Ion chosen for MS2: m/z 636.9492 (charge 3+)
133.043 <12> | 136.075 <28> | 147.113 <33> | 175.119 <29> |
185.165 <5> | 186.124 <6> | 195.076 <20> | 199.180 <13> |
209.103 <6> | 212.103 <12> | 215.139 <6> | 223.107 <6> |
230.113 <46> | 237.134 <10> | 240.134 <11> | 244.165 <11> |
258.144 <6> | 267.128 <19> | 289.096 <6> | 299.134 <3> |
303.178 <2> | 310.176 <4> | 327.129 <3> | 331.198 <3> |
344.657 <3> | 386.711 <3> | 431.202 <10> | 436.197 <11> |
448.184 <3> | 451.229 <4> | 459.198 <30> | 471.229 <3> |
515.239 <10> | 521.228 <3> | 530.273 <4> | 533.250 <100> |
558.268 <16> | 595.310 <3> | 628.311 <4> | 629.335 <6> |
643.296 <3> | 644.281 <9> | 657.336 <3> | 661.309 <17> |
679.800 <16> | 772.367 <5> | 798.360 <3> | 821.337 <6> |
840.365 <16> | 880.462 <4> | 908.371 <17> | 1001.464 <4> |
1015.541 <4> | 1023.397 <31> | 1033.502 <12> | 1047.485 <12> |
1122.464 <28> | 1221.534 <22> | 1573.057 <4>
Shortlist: {"TQSYAHVVDSC[Carbamidomethyl]QPTC[Carbamidomethyl]R": "99%"}
Calculated mass: 1907.8254 Da | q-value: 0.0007 | Observed mass: 1907.826 Da
Interpreted peaks:
  175.119 y1
  436.197 y3
  533.250 y4
  267.128 y4++
  661.309 y5
  821.337 y6
  908.371 y7
  1023.397 y8
  1122.464 y9
  1221.534 y10
  679.800 y11++
  840.365 y14++
  230.113 b2
  344.657 b6++
  1001.464 b9
  515.239 y4-H2O
  643.296 y5-H2O
  644.281 y5-NH3
  212.103 b2-H2O
  299.134 b3-H2O
  209.103 int. AH
  237.134 int. HV
  289.096 int. C[Carbamidomethyl]Q
  451.229 int. HVVD
  459.198 int. SYAH
  133.043 imm C(cam)
  136.075 imm Y

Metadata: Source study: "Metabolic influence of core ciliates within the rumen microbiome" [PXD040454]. Species of origin: Capra hircus. The sample: material: rumen fluid. The digesting enzyme was trypsin. Source instrument: Q Exactive HF.